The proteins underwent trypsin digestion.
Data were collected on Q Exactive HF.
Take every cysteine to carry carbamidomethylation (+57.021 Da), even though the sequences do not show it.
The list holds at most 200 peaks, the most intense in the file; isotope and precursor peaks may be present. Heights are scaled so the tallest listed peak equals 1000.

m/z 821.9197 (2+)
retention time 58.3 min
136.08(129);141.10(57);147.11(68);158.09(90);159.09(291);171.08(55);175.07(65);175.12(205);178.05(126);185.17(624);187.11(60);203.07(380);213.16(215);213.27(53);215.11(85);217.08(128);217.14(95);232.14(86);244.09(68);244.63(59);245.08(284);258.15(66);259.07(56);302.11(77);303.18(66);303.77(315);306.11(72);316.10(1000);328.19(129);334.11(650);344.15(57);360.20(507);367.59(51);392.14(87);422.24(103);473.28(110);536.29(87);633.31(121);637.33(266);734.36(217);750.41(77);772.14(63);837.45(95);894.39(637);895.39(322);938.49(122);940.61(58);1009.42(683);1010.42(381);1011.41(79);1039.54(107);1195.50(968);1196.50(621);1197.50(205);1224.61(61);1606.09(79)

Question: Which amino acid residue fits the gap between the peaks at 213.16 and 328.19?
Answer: The interval measures 115.03 and matches aspartate (D), residue mass 115.03.

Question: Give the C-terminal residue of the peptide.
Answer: It is lysine (K).

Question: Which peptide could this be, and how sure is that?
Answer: LVDEFTTSLTNFQK - 99%

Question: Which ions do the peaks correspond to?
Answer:
- 147.11: y1
- 422.24: y3
- 536.29: y4
- 637.33: y5
- 750.41: y6
- 837.45: y7
- 938.49: y8
- 1039.54: y9
- 213.16: b2
- 328.19: b3
- 258.15: y2-NH3
- 185.17: a2
Likely co-fragmented peptide: DSMIWDCTCIGAGR, 2+, precursor 821.34. Ions: y1 175.12, b2 203.07, y2 232.14, y3 303.18, b3 334.11, y4 360.20, y5 473.28, y6 633.31, y7 734.36, y8 894.39, y9 1009.42, y10 1195.50